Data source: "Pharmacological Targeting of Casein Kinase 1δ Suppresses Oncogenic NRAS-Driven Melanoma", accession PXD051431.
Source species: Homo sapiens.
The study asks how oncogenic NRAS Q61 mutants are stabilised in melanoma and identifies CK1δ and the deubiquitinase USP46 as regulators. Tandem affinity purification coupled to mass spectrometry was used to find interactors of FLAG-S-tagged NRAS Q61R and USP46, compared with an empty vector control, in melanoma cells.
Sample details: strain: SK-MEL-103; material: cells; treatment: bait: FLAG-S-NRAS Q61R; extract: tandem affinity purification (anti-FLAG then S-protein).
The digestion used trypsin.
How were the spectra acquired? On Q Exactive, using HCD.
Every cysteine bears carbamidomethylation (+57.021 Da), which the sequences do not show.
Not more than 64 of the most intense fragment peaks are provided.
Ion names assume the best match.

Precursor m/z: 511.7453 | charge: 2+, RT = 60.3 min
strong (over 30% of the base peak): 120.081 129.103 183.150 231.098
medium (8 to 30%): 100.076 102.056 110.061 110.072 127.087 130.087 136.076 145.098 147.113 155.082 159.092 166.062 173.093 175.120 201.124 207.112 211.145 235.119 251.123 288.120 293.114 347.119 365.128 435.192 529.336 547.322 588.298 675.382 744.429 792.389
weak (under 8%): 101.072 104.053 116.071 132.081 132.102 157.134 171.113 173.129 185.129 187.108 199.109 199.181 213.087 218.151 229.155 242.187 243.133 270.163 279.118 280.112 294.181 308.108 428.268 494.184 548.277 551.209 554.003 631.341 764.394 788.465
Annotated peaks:
ion	m/z
y2	231.098
y3	288.120
y4	435.192
b2	242.187
b3	428.268
b4	588.298
b6	792.389
y2-H2O	213.087
a6	764.394
internal CFG	365.128
internal WCF	494.184
internal WCFG	551.209
Imm-F	120.081
Imm-W	159.092
Best candidate: KIWCFGPD
Assignment confidence: 0.98
Mods: only the fixed ones | Elemental formula: C48H67N11O12S | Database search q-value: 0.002 | Source protein: Elongation factor 2 (EEF2, P13639) | Protein positions: 648-655 | Protein's organism: Homo sapiens | Precursor neutral mass: 1021.476 Da